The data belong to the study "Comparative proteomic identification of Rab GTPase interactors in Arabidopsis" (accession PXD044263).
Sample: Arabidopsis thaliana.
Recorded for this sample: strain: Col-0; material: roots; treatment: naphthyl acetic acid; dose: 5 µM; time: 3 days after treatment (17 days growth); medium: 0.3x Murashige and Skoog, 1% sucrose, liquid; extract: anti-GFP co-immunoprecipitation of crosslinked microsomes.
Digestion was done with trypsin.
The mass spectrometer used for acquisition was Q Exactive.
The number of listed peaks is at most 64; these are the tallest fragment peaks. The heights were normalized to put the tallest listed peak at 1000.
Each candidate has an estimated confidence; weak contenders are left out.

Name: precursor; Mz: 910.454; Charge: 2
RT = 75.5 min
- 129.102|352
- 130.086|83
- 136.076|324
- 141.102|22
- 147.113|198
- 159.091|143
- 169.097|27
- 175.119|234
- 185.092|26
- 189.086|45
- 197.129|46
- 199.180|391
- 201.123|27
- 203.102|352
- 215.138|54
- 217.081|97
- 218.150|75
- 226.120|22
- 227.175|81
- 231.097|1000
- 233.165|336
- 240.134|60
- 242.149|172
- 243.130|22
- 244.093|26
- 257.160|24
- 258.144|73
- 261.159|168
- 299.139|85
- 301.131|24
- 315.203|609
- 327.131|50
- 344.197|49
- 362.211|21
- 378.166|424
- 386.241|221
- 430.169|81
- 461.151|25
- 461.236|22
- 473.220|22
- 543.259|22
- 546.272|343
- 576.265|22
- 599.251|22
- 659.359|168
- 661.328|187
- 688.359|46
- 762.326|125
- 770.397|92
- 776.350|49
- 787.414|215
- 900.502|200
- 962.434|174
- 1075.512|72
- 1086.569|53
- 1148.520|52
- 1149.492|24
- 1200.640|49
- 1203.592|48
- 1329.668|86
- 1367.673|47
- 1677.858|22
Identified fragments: 147.113 = y1 | 218.150 = y2 | 315.203 = y3 | 386.241 = y4 | 546.272 = y5 | 659.359 = y6 | 787.414 = y7 | 900.502 = y8 | 1086.569 = y9 | 1200.640 = y10 | 1329.668 = y11 | 231.097 = b2 | 378.166 = b3 | 129.102 = y1-H2O | 130.086 = y1-NH3 | 201.123 = y2-NH3 | 770.397 = y7-NH3 | 203.102 = a2 | 141.102 = internal-AP-CO | 169.097 = internal-AP | 233.165 = internal-FI-CO | 240.134 = internal-APA | 242.149 = internal-IQ | 244.093 = internal-EN | 261.159 = internal-FI | 301.131 = internal-NW | 473.220 = internal-QIC[+57.0215]A | 543.259 = internal-IENW | 159.091 = Imm-W
Top hit: TEFIENWIQIC[+57.0215]APAK 99%
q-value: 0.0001